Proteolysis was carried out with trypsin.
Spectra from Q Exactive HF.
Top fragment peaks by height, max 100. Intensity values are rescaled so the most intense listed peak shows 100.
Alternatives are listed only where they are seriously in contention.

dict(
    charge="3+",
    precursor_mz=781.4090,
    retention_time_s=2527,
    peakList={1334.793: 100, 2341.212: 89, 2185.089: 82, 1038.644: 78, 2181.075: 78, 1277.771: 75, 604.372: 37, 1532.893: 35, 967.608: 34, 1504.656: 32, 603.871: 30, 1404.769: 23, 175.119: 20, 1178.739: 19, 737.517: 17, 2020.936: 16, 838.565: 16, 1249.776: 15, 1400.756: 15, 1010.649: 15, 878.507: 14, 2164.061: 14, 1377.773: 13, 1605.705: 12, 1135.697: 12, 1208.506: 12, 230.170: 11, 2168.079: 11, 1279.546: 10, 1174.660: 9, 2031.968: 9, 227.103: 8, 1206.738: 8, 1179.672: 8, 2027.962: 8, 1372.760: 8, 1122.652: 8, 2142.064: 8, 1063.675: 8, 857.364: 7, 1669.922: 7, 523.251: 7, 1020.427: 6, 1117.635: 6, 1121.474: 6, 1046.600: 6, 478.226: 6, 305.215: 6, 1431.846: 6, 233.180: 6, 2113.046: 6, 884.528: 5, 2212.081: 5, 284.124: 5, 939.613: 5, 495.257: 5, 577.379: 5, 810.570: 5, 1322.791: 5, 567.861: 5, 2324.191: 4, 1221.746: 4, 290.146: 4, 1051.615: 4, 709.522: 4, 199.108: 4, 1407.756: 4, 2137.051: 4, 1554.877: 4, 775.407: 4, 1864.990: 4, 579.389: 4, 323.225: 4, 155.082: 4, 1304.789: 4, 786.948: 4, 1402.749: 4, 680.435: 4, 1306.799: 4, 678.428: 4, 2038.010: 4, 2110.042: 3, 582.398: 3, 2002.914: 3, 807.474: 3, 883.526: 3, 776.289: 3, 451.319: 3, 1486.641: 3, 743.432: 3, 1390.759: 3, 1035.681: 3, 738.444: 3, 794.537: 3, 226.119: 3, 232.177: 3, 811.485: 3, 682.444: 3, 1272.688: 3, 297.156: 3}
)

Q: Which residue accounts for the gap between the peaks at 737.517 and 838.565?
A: Gap 101.048: threonine (T), residue mass 101.048.

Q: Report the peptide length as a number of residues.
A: 15 residues.

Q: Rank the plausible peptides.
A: (tmtpro)-K(tmtpro)TPQASTYSYETSDR (prob. 99%)

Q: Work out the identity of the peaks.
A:
175.12	y(1)
290.15	y(2)
305.22	cleaved tag
478.23	y(4)
567.86	b(5)++
709.52	a(1)
737.52	b(1)
743.43	b(8)++
775.41	prec-H2O+++
786.95	b(9)++
810.57	a(2)
838.57	b(2)
857.36	y(7)
1020.43	y(8)
1035.68	a(4)
1063.68	b(4)
1121.47	y(9)
1208.51	y(10)
1221.75	b(6)
1279.55	y(11)
1304.79	b(7)-H2O
1322.79	b(7)
1486.64	y(13)-H2O
1504.66	y(13)
1554.88	b(9)-H2O
1605.71	y(14)
1864.99	b(11)

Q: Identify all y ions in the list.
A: y1, y2, y4, y7, y8, y9, y10, y11, y13 and y14.

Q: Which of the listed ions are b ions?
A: b1, b2, b4, b5, b6, b7, b8, b9 and b11.

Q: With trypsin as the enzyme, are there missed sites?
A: 1 missed, following K1.

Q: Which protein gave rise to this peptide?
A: Microtubule-associated protein 1B (Map1b, P15205), residues 2043 to 2057.